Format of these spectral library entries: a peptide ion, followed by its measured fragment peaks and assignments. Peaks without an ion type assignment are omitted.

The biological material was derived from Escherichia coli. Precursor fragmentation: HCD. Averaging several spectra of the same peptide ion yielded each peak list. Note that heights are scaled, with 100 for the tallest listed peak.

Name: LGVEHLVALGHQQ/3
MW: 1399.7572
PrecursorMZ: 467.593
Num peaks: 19
101.07 20 imm Q
102.06 16 imm E
110.07 100 imm H
143.12 20 a2
171.11 23 b2
257.12 34 y2-H2O
258.11 27 y2-NH3
275.14 18 y2
412.19 17 y3
469.22 29 y4
508.29 25 a5
536.28 48 b5
582.30 20 y5
644.35 20 y12++
649.37 16 b6
653.34 40 y6
752.41 33 y7
753.42 22 y7 isotope
865.49 16 y8
Est. probability: 99%

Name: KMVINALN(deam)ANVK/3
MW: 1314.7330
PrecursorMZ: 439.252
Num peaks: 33
104.05 5 imm M
129.10 38 y1-H2O
130.09 10 y1-NH3
147.11 22 y1
157.13 22 AL-CO internal
159.08 7 N(deam)A-CO internal
185.13 8 AL internal
185.16 8 VI-CO internal
187.07 8 N(deam)A internal
201.12 11 LN(deam)-CO internal
213.16 5 VI internal
228.13 8 IN internal
229.12 5 LN(deam) internal
231.12 6 MV internal
246.18 16 y2
301.11 33 N(deam)AN internal
341.20 5 b3-H2O
343.20 7 y3-NH3
359.21 25 b3
360.22 15 y3
398.24 5 VINA internal
400.18 9 N(deam)ANV internal
431.26 27 y4
472.30 23 b4
529.27 8 y5-NH3
546.29 100 y5
569.31 23 b5-NH3
586.34 21 b5
629.38 6 a6
640.35 20 b6-NH3
657.37 42 b6
659.37 20 y6
730.41 8 y7
Est. probability: 98%

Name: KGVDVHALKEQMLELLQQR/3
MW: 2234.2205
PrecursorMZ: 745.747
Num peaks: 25
169.10 24 b2-NH3
175.12 60 y1
314.17 27 VDV internal
400.22 27 b4
431.24 32 y3
499.29 25 b5
530.31 22 b10-H2O++
539.31 27 b10++
544.33 42 y4
603.34 27 b11++
636.35 24 b6
657.41 57 y5
668.86 31 b12++
707.39 34 b7
725.40 29 b13++
740.08 32 precursor-NH3+++
786.45 100 y6
820.48 55 b8
868.98 23 y14++
869.48 36 y14++ isotope
899.54 85 y7
1030.58 60 y8
1054.08 27 y18++
1158.63 35 y9
1287.68 41 y10
Est. probability: 99%